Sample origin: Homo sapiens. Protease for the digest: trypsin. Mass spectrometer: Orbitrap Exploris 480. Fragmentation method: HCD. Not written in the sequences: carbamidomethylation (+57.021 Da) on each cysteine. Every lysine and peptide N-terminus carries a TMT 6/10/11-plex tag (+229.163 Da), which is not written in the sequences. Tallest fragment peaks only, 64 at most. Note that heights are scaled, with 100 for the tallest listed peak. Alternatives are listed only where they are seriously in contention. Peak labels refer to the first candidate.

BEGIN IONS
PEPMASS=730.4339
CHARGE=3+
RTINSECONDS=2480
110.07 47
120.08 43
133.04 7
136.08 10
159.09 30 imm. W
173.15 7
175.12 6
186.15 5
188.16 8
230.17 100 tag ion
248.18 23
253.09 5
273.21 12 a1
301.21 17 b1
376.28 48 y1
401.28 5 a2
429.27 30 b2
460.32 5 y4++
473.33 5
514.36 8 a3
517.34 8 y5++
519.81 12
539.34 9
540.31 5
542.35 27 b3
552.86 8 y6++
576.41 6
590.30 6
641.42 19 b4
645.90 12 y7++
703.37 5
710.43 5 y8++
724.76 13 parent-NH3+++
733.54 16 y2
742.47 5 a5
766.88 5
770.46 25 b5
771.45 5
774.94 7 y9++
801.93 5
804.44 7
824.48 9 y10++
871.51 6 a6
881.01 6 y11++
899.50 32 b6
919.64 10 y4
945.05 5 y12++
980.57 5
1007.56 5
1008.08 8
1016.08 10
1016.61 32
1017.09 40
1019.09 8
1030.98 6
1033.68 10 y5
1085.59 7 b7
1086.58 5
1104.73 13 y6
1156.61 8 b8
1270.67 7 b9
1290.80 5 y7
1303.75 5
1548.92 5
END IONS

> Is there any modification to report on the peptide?
Modifications to report: none.

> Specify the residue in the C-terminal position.
K, lysine.

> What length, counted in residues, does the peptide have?
The peptide has 13 residues.

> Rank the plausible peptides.
AQLVEEWANSVKK
Conf.: 99%